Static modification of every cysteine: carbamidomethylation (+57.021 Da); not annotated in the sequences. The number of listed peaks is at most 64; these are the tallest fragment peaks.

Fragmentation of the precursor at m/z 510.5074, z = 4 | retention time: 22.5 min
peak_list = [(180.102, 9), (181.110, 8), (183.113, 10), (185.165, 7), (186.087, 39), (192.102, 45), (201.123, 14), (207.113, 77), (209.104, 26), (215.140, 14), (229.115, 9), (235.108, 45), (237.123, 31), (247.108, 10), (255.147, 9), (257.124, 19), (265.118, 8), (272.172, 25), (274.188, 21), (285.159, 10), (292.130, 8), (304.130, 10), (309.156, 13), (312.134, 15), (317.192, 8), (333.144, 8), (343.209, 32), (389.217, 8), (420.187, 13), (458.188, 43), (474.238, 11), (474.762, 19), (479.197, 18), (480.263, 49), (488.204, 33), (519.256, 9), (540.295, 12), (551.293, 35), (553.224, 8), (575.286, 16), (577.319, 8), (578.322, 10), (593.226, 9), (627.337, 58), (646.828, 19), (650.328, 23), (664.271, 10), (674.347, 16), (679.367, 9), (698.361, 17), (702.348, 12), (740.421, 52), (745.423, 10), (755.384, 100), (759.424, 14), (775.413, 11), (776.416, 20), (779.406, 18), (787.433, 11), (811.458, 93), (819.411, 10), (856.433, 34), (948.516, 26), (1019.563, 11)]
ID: YAGQVVETGDAHAIFHAPR [confident]
PTMs: none
Theoretical neutral mass: 2038.0021 Da
Explained intensity: 42%
Cleavages seen: 13 of 18
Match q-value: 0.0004
Measured neutral mass: 2038.000 Da
Labelled peaks: 272.172 is y2 | 343.209 is y3 | 480.263 is y4 | 627.337 is y5 | 740.421 is y6 | 811.458 is y7 | 948.516 is y8 | 474.762 is y8^2 | 1019.563 is y9 | 646.828 is y12^2 | 235.108 is b2 | 292.130 is b3 | 420.187 is b4 | 519.256 is b5 | 255.147 is y2-NH3 | 702.348 is y13-H2O^2 | 207.113 is a2 | 257.124 is AGQ internal | 285.159 is GQV internal

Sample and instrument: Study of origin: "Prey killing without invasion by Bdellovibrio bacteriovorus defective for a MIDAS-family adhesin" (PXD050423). The protein sample was treated with trypsin for digestion. The spectra come from Q Exactive, and fragmentation was by HCD.